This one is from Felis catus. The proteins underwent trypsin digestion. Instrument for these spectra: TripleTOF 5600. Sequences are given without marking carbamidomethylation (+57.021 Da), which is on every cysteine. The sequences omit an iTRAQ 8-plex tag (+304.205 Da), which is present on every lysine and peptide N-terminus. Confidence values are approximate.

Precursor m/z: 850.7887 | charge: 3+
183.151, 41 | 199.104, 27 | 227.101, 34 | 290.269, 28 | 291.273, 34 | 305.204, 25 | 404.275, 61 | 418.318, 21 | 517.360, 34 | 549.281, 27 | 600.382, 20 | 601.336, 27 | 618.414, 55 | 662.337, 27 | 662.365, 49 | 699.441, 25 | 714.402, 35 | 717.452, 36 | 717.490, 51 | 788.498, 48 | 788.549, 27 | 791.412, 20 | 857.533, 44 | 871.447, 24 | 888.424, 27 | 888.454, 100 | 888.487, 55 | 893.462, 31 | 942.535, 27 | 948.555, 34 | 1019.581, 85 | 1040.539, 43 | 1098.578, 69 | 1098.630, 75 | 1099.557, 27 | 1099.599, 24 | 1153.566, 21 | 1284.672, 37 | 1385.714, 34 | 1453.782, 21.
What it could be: {"IM[Oxidation]QEAFLVQEVVELPVTER": "90%"}
Formula: C107[13C]7H188N27[15N]O35S; Theoretical neutral mass: 2549.3718 Da; Precursor mass error: -10.8 ppm; Matched intensity: 11%; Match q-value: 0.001; Protein: Rab-GAP TBC domain-containing protein (TBC1D10A, A0ABI7YQQ4); Neutral mass: 2549.344 Da
Matched peaks: 601.336: y5, 714.402: y6, 942.535: y8, 893.462: b5, 1040.539: b6